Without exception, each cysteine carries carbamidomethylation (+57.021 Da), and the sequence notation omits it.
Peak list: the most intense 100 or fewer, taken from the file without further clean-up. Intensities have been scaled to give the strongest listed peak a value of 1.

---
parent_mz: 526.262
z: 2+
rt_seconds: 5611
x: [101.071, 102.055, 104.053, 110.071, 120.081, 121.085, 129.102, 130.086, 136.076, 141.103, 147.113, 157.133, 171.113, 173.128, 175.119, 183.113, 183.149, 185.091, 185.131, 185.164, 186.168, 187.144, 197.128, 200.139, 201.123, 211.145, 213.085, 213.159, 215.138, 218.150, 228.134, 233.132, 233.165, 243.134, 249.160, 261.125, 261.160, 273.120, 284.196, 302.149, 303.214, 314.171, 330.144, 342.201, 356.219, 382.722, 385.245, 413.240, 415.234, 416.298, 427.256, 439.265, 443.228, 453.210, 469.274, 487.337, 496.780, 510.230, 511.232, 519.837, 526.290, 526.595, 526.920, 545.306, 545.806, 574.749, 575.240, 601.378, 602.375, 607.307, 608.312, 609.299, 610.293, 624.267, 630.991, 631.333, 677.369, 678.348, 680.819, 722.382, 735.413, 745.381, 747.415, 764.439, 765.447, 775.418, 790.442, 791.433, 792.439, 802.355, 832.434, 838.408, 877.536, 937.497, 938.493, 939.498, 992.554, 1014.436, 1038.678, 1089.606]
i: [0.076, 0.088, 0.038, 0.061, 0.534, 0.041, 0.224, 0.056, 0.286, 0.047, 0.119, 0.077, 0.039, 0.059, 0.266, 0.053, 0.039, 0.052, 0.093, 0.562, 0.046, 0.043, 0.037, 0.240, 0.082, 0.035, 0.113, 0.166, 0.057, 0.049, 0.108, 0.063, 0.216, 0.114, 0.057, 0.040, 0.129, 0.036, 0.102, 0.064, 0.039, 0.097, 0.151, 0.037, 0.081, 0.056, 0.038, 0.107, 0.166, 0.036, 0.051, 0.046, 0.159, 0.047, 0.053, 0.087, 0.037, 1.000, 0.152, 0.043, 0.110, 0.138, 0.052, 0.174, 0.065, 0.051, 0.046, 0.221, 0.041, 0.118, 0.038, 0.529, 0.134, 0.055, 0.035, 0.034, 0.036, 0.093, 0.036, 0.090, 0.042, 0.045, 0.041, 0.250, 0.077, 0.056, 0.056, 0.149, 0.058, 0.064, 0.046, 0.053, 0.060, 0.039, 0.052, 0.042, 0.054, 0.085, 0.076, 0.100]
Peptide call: [-17.0265]-QAFLVGYDR (prob. 99%)
Monoisotopic mass: 1050.5134 Da; Cleavages seen: 5 of 8; Observed mass: 1050.509 Da
Annotated peaks:
- imm. Q, 101.071
- imm. F, 120.081
- imm. F+i, 121.085
- imm. Y, 136.076
- y1, 175.119
- y2-NH3, 273.120
- a3, 302.149
- b3, 330.144
- a4, 415.234
- b4, 443.228
- y3, 453.210
- y4, 510.230
- y4+i, 511.232
- y5, 609.299
- y6, 722.382
Probably mixed in: VINLDKDSEPDIYNAIKR (4+, m/z 526.53): b2 213.159, y2 303.214, y3 416.298, y4 487.337, y5 601.378, y6 764.439, y8 992.554, y9 1089.606

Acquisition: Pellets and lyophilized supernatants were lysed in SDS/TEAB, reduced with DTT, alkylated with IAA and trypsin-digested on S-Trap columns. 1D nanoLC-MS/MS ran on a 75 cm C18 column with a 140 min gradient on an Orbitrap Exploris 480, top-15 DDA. Cleavage enzyme: trypsin. Instrument used: Orbitrap Exploris 480. Fragmentation used: HCD.